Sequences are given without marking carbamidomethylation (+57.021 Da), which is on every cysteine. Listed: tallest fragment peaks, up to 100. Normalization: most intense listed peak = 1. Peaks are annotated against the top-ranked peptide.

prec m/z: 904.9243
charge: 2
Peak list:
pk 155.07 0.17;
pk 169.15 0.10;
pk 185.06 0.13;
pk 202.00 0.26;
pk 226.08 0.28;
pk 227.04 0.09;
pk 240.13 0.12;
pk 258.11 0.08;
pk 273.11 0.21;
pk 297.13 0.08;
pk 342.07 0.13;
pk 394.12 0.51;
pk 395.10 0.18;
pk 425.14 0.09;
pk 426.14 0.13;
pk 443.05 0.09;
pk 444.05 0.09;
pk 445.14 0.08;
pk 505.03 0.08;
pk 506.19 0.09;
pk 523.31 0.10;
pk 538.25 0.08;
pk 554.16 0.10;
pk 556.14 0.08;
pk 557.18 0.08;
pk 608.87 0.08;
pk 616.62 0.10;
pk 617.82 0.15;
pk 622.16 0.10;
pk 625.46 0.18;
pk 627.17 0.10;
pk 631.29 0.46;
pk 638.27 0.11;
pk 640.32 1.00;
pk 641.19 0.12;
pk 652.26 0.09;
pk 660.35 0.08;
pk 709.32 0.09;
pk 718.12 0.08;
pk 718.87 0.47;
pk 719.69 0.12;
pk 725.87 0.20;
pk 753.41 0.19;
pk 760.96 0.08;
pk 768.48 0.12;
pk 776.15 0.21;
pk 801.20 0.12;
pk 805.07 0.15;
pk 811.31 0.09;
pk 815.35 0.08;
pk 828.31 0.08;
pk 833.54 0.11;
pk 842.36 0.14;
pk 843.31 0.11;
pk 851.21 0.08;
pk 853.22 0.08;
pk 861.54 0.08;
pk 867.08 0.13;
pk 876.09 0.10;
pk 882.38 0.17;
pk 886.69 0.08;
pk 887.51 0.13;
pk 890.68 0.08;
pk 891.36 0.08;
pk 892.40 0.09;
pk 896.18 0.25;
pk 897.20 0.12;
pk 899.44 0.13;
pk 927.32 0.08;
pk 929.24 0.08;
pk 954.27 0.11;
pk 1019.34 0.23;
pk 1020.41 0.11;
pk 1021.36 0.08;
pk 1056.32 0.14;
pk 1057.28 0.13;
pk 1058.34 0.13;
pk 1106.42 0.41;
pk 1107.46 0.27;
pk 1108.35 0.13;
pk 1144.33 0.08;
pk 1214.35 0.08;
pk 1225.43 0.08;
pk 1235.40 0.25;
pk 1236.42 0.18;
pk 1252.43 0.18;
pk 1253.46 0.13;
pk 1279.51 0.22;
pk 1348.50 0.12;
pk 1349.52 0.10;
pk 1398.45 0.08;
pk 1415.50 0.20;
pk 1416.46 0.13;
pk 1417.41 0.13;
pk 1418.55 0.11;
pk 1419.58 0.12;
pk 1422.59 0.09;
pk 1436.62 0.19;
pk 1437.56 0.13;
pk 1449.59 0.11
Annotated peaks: {"155.07": "y1", "226.08": "y2", "297.13": "y3", "394.12": "y4", "523.31": "y5", "652.26": "y6", "753.41": "y7", "882.38": "y8", "1019.34": "y9", "1106.42": "y10", "1235.40": "y11", "1348.50": "y12", "1449.59": "y13", "861.54": "y16²⁺", "202.00": "b2", "273.11": "b3", "927.32": "b9", "1056.32": "b10", "1415.50": "b13", "828.31": "b16²⁺", "506.19": "y5-NH3", "185.06": "b2-NH3", "342.07": "b4-H2O", "443.05": "b5-H2O", "444.05": "b5-NH3", "556.14": "b6-H2O", "557.18": "b6-NH3", "1398.45": "b13-NH3", "395.10": "y4 M+1", "1020.41": "y9 M+1", "1107.46": "y10 M+1", "1236.42": "y11 M+1", "1349.52": "y12 M+1", "1416.46": "b13 M+1"}
Likeliest peptide: SNASTLESHETEEPAAK(+8) - 0.99
PTMs: a heavy SILAC label on K17 | Formula: C67[13C]6H117N19[15N]2O32 | Calculated monoisotopic mass: 1807.8315 Da | Mass error: +1.4 ppm | Bonds covered: 16 of 16 | Protein's organism: Homo sapiens | Neutral mass: 1807.834 Da | Order not shown by the fragments: none

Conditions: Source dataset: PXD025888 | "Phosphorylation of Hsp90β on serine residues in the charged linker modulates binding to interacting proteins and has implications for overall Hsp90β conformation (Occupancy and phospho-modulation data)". Species: Homo sapiens. The measurements were made on Orbitrap Fusion. Fragment tolerance: 0.5 m/z.